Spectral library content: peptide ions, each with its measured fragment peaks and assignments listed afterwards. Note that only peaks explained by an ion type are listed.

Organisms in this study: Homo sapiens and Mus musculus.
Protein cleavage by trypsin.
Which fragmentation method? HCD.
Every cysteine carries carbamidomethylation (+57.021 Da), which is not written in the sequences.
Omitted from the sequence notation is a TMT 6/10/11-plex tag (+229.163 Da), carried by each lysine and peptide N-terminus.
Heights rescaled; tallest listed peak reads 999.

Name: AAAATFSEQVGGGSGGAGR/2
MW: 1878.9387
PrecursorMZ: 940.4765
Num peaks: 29
158.09 79 y1-NH3
175.12 242 y1
215.11 89 y2-NH3
230.17 999 tag ion
273.21 346 a1
301.21 635 b1
344.25 201 a2
372.24 667 b2
415.28 179 a3
443.28 621 b3
486.33 82 a4
514.32 448 b4
587.37 154 a5
615.36 325 b5
658.29 133 y9-NH3
675.32 181 y9
762.44 161 b6
774.38 118 y10
849.47 132 b7
902.43 215 y11
931.47 135 parent-H2O 2+
978.50 141 b8
1106.57 277 b9
1118.52 245 y13
1265.57 209 y14
1366.63 288 y15
1437.67 178 y16
1508.72 243 y17
1579.75 186 y18
Reliability: high

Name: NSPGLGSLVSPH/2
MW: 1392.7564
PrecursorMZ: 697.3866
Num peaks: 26
110.07 281 imm. H
156.08 930 y1
157.10 39 internal SP-CO
185.09 57 internal SP
230.17 999 tag ion
235.12 687 y2-H2O
253.13 722 y2
322.15 54 y3-H2O
340.16 109 y3
344.21 201 b1
403.25 131 a2
431.24 404 b2
585.32 187 b4
688.38 71 parent-H2O 2+
755.42 170 b6
814.46 61 a7
824.45 240 b7-H2O
842.46 548 b7
927.55 180 a8
937.53 95 b8-H2O
955.54 450 b8
1026.61 51 a9
1054.61 260 b9
1113.64 59 a10
1123.63 65 b10-H2O
1141.64 149 b10
Reliability: high

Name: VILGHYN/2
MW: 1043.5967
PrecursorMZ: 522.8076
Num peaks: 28
110.07 493 imm. H
133.06 47 y1
136.08 286 imm. Y
167.09 51 internal GH-CO
195.09 32 internal GH
230.17 392 tag ion
273.13 28 internal HY-CO
279.10 64 y2-NH3
296.12 84 y2
301.13 37 internal HY
301.24 68 a1
308.17 11 internal LGH
329.24 204 b1
358.15 13 internal GHY
375.25 178 b5 2+
414.33 43 a2
416.16 11 y3-NH3
433.18 27 y3
442.32 251 b2
456.78 23 b6 2+
513.80 17 parent-H2O 2+
514.30 39 parent-NH3 2+
527.41 24 a3
555.41 213 b3
584.43 14 a4
612.43 999 b4
721.49 94 a5
749.49 99 b5
Reliability: high

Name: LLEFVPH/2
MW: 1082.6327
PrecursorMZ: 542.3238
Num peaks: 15
110.07 171 imm. H
120.08 113 imm. F
156.08 637 y1
230.17 183 tag ion
235.12 688 y2-H2O
253.13 768 y2
315.26 52 a1
343.25 203 b1
456.34 97 b2
557.38 54 a3
585.38 924 b3
704.45 258 a4
732.45 999 b4
803.52 119 a5
831.52 393 b5
Reliability: high